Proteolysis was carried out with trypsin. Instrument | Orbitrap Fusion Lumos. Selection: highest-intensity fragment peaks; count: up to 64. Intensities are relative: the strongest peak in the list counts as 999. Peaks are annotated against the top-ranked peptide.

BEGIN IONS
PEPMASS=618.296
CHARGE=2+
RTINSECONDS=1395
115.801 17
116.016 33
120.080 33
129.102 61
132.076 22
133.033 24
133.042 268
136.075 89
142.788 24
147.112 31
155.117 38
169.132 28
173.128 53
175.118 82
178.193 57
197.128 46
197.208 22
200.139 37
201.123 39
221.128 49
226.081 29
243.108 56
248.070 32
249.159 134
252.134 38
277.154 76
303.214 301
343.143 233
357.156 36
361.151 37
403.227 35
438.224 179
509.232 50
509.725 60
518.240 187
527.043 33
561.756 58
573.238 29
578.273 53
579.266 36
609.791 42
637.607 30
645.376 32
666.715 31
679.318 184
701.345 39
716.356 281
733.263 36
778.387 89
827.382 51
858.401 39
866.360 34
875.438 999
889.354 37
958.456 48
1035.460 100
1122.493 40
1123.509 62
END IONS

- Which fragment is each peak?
  y1 +R: 175.12
y2 +K: 303.21
y4 +C(cam)D: 578.27
y5 +T: 679.32
y6 +V: 778.39
y7 +P: 875.44
y7++: 438.22
y8 +C(cam): 1035.46
y8++: 518.24
y9 +S: 1122.49
y9++: 561.76
b2 +LS: 201.12
b3 +C(cam): 361.15
y7-NH3: 858.40
y8-H2O++: 509.23
y8-NH3++: 509.73
b3-H2O: 343.14
a2: 173.13
p-NH3++: 609.79
int PV-CO: 169.13
int PV: 197.13
int SC(cam): 248.07
int C(cam)PV: 357.16
imm C(cam): 133.04

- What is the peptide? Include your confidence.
  LSC(cam)PVTC(cam)DKR 0.99